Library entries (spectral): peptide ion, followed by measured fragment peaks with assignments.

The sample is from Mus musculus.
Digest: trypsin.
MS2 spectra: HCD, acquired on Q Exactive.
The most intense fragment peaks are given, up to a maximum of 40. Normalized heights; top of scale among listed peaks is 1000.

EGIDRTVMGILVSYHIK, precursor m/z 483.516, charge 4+
143.118:285[GI-28 internal] 171.112:138[GI internal] 185.165:208 189.069:160[MG internal] 223.155:103[HI-28 internal] 230.160:122 251.150:171[HI internal] 254.149:219
260.196:98[y(2)] 282.144:107[b(3)-18] 284.196:155[GIL internal] 301.129:99[YH internal] 302.153:244[MGI internal] 313.666:103 318.658:117 345.187:177
370.151:114[SYH-18 internal] 388.161:385[SYH internal] 397.175:91[b(4)-18] 397.255:245[y(3)] 444.256:128 487.230:158[VSYH internal] 501.243:166[SYHI internal] 553.272:318[b(5)-18]
560.317:151[y(4)] 572.320:97 600.313:228 610.292:97 626.323:182 636.309:238 647.350:1000[y(5)] 654.319:457[b(6)-18]
725.392:241 746.417:733[y(6)] 753.387:507[b(7)-18] 773.400:116 859.501:499[y(7)] 941.453:179[b(9)-18] 959.462:201[b(9)] 1029.607:92[y(9)]
Certainty: very strong, 99%